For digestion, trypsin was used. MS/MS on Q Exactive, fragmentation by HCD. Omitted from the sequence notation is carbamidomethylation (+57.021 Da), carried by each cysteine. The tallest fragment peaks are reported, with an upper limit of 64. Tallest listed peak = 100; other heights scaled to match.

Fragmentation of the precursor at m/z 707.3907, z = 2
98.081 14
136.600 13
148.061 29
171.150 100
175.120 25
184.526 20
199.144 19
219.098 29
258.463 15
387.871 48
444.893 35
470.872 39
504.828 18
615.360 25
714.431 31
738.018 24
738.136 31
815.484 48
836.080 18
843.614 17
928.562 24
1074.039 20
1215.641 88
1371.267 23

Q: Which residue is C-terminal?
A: Arginine (R)

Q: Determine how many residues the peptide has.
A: A total of 13 residues.

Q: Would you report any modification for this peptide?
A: None to report.

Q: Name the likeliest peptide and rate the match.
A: VVGDDLTVTNPKR
Estimated probability: 99%
Could also be: none

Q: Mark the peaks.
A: 175.120 y1, 615.360 y5, 714.431 y6, 815.484 y7, 928.562 y8, 1215.641 y11, 199.144 b2, 171.150 a2